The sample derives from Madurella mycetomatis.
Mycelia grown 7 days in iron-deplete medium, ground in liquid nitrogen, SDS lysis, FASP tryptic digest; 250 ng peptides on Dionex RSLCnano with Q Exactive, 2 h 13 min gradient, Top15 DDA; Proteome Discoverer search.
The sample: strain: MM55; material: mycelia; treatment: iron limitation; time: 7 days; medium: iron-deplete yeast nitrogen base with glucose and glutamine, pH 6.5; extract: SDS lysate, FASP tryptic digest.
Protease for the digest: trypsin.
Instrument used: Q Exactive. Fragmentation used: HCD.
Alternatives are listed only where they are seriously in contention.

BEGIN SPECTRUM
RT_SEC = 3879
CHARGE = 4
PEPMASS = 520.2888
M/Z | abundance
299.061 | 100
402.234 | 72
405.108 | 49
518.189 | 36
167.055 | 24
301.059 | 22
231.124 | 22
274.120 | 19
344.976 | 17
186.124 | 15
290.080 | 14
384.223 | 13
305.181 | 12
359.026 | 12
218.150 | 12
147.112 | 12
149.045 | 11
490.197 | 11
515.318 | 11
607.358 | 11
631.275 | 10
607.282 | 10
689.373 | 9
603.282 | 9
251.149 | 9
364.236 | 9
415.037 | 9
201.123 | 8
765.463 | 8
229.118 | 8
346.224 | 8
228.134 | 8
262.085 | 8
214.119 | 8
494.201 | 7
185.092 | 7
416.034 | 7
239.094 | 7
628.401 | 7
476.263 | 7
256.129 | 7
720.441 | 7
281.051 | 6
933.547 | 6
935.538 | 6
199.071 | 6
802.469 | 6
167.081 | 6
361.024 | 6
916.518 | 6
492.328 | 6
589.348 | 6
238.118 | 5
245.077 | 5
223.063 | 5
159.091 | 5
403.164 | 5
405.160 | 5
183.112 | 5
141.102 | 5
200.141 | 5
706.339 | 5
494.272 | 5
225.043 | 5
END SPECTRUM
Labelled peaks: 147.112 y1, 218.150 y2, 305.181 y3, 402.234 y4, 515.318 y5, 628.401 y6, 765.463 y7, 274.120 b2, 403.164 b3, 518.189 b4, 631.275 b5, 200.141 y2-H2O, 201.123 y2-NH3, 384.223 y4-H2O, 490.197 a4, 603.282 a5, 238.118 int(PSA-H2O), 256.129 int(PSA), 364.236 int(HLI), 405.108 int(C(+57.02)ED), 492.328 int(KHLI), 494.272 int(LDKH)
Candidate: IC(+57.02)EDILNVLDKHLIPSAK [99%]
Modifications: carbamidomethylation on C2
Chemical formula: C92H156N24O28S
Calculated monoisotopic mass: 2077.1242 Da
Bond coverage: 11 of 17
From protein: DNA damage checkpoint protein rad24 (MMYC01_205052, A0A175W2D6)
Protein positions: 104-121
Neutral mass: 2077.126 Da